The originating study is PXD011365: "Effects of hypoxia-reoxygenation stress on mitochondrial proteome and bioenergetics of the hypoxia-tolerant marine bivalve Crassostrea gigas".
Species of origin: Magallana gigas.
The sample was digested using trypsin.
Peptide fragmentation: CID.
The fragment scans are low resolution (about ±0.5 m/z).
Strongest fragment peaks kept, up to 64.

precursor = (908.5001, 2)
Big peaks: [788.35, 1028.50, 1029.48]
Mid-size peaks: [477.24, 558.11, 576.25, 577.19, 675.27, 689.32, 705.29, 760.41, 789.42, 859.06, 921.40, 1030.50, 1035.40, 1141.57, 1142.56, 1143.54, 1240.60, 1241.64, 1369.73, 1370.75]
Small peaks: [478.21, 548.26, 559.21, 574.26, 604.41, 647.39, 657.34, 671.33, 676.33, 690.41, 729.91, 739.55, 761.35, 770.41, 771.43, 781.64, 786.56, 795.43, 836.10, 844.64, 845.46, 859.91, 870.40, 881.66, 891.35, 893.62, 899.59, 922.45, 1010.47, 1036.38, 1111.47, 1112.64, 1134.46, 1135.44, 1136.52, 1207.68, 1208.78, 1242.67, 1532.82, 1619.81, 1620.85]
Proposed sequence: VPSYEVIPLIEC(cam)VLGK (prob. 99%)
Chemical formula: C84H138N18O24S
Calculated monoisotopic mass: 1814.9852 Da
Mass error: +0.2 ppm
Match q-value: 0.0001
Residues whose order the peaks leave open: E5-V6, P8-I10, E11-K16
Fragment assignments:
548.26	a5
576.25	b5 or y5
647.39	a6
657.34	b6-H2O
675.27	b6
676.33	b6 isotope
705.29	y6
760.41	a7
770.41	b7-H2O
771.43	b7-H2O isotope
788.35	b7
789.42	b7 isotope
859.06	y15++
899.59	p-H2O++
1010.47	y9-H2O
1028.50	y9
1029.48	y9 isotope
1111.47	b10
1112.64	b10 isotope
1141.57	y10
1142.56	y10 isotope
1240.60	b11 or y11
1369.73	y12
1370.75	y12 isotope
1532.82	y13
1619.81	y14
1620.85	y14 isotope